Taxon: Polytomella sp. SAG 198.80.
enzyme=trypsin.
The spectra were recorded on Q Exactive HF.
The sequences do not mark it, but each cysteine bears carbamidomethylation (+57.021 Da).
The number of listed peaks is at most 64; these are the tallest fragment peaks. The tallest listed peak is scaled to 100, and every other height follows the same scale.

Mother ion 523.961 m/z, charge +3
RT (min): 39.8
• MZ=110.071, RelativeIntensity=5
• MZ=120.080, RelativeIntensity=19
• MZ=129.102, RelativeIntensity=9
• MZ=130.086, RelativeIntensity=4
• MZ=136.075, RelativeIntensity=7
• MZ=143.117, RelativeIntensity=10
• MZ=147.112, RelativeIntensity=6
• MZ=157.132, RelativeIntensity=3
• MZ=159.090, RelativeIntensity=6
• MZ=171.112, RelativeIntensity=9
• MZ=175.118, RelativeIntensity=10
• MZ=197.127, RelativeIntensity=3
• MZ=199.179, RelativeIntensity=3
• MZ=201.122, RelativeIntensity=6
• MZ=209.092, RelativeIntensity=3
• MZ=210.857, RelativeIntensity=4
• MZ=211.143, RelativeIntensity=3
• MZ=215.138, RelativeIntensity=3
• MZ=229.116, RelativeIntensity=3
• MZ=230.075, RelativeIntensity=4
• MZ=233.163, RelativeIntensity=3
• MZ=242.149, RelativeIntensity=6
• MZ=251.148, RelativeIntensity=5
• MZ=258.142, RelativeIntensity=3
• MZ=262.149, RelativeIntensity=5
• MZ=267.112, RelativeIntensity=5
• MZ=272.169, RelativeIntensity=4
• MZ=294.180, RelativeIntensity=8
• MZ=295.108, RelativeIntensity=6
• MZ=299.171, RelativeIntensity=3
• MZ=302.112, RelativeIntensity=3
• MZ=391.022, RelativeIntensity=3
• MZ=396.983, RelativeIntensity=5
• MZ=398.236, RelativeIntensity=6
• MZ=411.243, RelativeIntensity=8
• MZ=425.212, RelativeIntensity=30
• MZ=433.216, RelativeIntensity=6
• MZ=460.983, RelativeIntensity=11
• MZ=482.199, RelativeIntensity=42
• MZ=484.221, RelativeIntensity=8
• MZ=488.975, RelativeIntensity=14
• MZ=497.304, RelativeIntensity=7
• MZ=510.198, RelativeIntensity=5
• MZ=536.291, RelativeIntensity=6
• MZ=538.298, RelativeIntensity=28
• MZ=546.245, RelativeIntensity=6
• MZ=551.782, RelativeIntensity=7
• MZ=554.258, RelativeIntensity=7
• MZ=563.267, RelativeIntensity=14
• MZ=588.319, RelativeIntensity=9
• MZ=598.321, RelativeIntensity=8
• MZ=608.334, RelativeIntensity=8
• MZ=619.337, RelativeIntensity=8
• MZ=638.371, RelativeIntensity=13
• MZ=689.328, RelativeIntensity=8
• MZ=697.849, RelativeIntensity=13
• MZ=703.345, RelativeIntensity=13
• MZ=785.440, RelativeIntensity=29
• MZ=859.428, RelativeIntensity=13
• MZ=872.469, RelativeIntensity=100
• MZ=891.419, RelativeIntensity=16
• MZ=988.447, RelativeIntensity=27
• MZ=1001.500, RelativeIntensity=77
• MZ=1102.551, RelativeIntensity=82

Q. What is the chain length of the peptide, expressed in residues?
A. Length: 14 residues.

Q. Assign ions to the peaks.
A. 110.071: immonium H, 120.080: immonium F, 143.117: a2, 171.112: b2, 175.118: y1, 197.127: int(LT-H2O), 215.138: int(LT), 242.149: b3, 251.148: int(LH), 411.243: y3, 551.782: y9 2+, 608.334: y10 2+, 638.371: y5, 785.440: b8, 872.469: y7, 1001.500: y8, 1102.551: y9

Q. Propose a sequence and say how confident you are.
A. AVALLTESFNLHVR
Assignment confidence: 99%

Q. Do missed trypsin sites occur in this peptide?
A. No missed cleavages.

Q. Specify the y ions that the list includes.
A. y1, y3, y5, y7, y8, y9 and y10.